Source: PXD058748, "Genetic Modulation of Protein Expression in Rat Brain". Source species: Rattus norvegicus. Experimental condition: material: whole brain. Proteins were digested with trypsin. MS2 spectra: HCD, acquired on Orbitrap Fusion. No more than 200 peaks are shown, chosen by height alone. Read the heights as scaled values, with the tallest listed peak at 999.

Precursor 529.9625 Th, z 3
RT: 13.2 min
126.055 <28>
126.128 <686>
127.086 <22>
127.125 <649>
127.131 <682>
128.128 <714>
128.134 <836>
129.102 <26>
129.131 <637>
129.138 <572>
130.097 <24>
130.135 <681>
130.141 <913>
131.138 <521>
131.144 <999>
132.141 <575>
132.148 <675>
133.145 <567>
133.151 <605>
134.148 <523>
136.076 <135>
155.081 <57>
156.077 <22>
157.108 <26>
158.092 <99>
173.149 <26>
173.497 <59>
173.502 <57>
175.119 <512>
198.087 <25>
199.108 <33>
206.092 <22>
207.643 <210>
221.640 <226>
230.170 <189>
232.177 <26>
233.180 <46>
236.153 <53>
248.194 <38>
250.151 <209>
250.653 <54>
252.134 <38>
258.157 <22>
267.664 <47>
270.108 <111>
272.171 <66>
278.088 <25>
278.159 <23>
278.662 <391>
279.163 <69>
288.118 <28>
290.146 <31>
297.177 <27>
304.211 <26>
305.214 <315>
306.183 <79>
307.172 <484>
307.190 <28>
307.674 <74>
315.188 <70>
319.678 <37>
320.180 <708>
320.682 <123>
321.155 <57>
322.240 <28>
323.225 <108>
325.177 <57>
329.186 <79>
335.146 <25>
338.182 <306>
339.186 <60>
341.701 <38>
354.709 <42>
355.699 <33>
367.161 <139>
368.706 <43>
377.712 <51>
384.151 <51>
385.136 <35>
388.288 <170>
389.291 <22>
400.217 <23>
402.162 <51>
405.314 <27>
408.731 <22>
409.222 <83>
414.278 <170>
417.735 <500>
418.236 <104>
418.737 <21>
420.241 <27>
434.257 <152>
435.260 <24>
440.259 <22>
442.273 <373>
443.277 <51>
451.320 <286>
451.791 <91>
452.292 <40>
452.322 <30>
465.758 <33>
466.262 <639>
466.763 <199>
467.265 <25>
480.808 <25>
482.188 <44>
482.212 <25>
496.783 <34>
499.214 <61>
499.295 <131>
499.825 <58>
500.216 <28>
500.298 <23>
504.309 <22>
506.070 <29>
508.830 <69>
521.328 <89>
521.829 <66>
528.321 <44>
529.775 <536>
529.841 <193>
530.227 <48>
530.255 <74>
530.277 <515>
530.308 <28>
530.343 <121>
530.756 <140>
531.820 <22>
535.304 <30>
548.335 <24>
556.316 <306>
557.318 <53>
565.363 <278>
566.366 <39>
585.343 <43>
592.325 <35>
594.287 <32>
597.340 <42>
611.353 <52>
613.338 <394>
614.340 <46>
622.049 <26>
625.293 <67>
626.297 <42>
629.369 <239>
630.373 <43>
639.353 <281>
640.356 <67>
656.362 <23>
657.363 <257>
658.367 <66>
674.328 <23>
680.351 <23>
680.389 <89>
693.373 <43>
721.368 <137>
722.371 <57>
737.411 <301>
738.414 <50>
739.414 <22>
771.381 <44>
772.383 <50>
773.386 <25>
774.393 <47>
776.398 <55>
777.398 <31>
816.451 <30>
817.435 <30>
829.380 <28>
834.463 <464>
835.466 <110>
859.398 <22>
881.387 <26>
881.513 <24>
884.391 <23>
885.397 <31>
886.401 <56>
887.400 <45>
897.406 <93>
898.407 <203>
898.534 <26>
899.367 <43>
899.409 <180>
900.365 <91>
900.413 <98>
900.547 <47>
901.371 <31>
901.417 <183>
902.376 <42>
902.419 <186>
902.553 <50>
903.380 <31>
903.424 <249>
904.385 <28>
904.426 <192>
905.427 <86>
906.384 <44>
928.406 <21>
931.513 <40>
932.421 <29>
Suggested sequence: (tmtpro)-HGGTPPGDNK(tmtpro), probability 99%
Modified residues: a TMTpro tag on the N-terminus and a TMTpro tag on K10; Formula: C56[13C]14H112N16[15N]4O21; Theoretical neutral mass: 1586.8662 Da; Precursor mass error: -0.3 ppm; Bond coverage: 9 of 9; Precursor neutral mass: 1586.866 Da; Order not shown by the fragments: none
Assignments: reporter ion 126.128, internal PG-CO 127.086, reporter ion 127.125, reporter ion 127.131, reporter ion 128.128, reporter ion 128.134, reporter ion 129.131, reporter ion 129.138, reporter ion 130.135, reporter ion 130.141, reporter ion 131.138, reporter ion 131.144, reporter ion 132.141, reporter ion 132.148, reporter ion 133.145, reporter ion 133.151, reporter ion 134.148, internal PG 155.081, internal TP 199.108, b1^2 221.640, b2^2 250.151, b2^2 13C 250.653, internal PPG 252.134, internal PGD 270.108, b3^2 278.662, b3^2 13C 279.163, whole tag 305.214, b4-H2O^2 320.180, b4-H2O^2 13C 320.682, b4^2 329.186, internal PPGD 367.161, b5-H2O^2 368.706, b5^2 377.712, internal PGDN 384.151, y5-H2O^2 408.731, y5-NH3^2 409.222, a1 414.278, y5^2 417.735, y5^2 13C 418.236, y5^2 13C2 418.737, b1 442.273, b1 13C 443.277, y1 451.320, y1 13C 452.322, y6^2 466.262, y6^2 13C 466.763, y6^2 13C2 467.265, b2 499.295, b2 13C 500.298, a3 528.321, y2-NH3 548.335, b3 556.316, b3 13C 557.318, y2 565.363, y2 13C 566.366, a4 629.369, a4 13C 630.373, b4-H2O 639.353, b4-H2O 13C 640.356, b4 657.363, b4 13C 658.367, y3 680.389, y4 737.411, y4 13C 738.414, y4 13C2 739.414, y5-H2O 816.451, y5-NH3 817.435, y5 834.463, y5 13C 835.466, y6 931.513